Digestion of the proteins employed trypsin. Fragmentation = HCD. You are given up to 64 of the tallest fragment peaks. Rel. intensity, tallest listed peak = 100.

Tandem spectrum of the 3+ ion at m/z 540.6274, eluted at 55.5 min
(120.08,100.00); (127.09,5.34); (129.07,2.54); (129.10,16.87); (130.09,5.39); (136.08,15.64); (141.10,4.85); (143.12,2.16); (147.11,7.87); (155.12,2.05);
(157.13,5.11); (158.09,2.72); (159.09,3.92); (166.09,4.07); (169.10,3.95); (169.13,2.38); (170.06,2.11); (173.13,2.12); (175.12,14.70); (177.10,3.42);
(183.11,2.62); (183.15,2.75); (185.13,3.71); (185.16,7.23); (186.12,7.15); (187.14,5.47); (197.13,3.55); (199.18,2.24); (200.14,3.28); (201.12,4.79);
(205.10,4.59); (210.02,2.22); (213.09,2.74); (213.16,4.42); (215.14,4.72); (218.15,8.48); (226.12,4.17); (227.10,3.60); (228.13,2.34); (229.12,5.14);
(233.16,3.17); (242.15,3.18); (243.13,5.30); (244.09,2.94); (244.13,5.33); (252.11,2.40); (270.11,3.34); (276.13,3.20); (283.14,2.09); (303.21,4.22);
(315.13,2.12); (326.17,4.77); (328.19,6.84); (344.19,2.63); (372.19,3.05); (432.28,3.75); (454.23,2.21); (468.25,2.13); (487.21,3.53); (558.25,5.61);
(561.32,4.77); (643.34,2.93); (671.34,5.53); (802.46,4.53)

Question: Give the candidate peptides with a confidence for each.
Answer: KDQDAIFGAIETIAK [confident]

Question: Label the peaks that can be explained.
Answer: 120.08 imm. F; 129.07 GA internal; 129.10 y_1-H2O; 130.09 y_1-NH3; 147.11 y_1; 157.13 AI-CO internal; 177.10 FG-CO internal; 185.13 AI internal; 187.14 TI-CO internal; 197.13 TI-H2O internal; 200.14 y_2-H2O; 201.12 y_2-NH3; 205.10 FG internal; 215.14 TI internal; 218.15 y_2; 226.12 b_2-H2O; 227.10 b_2-NH3; 242.15 GAI internal; 243.13 IE internal; 244.09 DQ internal; 244.13 b_2; 276.13 FGA internal; 315.13 QDA internal; 372.19 b_3; 432.28 y_4; 487.21 b_4; 558.25 b_5; 561.32 y_5; 643.34 a_6; 671.34 b_6; 802.46 y_8

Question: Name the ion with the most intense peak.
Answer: It is imm. F at m/z 120.08: the immonium ion of phenylalanine.